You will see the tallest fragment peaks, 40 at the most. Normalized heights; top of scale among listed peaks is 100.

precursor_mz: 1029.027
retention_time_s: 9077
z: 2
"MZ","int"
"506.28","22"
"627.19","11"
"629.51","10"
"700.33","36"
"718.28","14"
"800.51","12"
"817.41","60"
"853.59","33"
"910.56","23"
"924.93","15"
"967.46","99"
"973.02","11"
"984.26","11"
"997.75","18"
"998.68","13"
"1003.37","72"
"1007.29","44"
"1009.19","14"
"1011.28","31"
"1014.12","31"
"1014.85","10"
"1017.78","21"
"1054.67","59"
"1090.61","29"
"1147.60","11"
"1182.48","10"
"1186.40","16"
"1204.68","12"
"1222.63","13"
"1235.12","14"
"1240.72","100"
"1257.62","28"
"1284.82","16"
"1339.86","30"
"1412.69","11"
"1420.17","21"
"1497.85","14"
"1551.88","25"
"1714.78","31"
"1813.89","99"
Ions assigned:
mz,ion
506.28,y4
853.59,y7 +SFI
910.56,y8 +G
967.46,y9 +G
1054.67,y10 +S
1240.72,y11 +W
1339.86,y12 +V
1497.85,y14 +SA
718.28,b7
817.41,b8 +V
1003.37,b9 +W
1090.61,b10 +S
1147.60,b11 +G
1204.68,b12 +G
1551.88,b15 +SFI
1714.78,b16 +Y
1813.89,b17 +V
1222.63,y11-H2O
629.51,b6-H2O
700.33,b7-H2O
800.51,b8-NH3
Putative peptide: [+43.0058]-FAALNSAVWSGGSFIYVPK, probability 0.90
Calculated monoisotopic mass: 2056.0418 Da
Explained intensity: 70%
Backbone bonds with an ion: 10 of 18
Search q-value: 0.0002
Precursor neutral mass: 2056.039 Da
Order taken from the database: F1-N5, S6-A7, S13-I15, P18-K19

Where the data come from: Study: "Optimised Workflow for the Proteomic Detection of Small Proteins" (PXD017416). Organism of origin: Bacillus subtilis subsp. subtilis str. 168. It compares small protein enrichment on small-pore solid phase material, alternative proteases to trypsin (Lys-C, Arg-C, chymotrypsin) and a proteogenomic search database, and applies the protocol to cells grown under 14 conditions. The sample: strain: 168 trp+; material: cells; extract: Lys-C digest; method: LTQ Orbitrap Elite, CID. For digestion, trypsin was used. For these spectra the fragmentation method was CID. Fragment tolerance: 0.5 m/z.